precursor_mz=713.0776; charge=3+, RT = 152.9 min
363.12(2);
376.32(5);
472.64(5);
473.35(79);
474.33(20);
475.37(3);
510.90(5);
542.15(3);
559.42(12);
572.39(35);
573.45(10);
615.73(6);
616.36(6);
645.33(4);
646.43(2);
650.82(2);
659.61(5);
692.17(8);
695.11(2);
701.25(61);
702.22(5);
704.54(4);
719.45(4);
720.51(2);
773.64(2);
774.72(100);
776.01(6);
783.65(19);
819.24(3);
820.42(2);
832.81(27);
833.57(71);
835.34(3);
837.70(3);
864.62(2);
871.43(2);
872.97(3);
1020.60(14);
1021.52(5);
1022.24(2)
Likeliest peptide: (tmt)-QLAFEMAPLSTFVPK(tmt) - secure, 99%
Theoretical neutral mass: 2136.2059 Da
Matched intensity: 60%
Bonds covered: 5 of 14
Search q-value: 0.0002
Protein: F-box domain-containing protein (PAPYR_3678, A0ABQ8URD8)
Species: Paratrimastix pyriformis
Measured neutral mass: 2136.211 Da
Stretches of unproven order: Q1-S10
Labelled peaks:
ion	m/z
y1	376.32
y2	473.35
y3	572.39
y4	719.45
b10++	659.61
b12++	783.65
b13++	832.81
b12-H2O++	774.72
b8++ or y8++	559.42
y7 or b7	1020.60
y2 isotope	474.33
y3 isotope	573.45
y4 isotope	720.51

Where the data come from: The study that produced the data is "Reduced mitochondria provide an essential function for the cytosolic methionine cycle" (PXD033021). Organism of origin: Paratrimastix pyriformis. Experimental condition: material: cells; tmt channels: differential centrifugation subcellular fractions (LOPIT). The sample was digested using trypsin. Data were collected with CID fragmentation on Orbitrap Fusion. Fragments were measured at unit resolution, so match them within 0.5 m/z.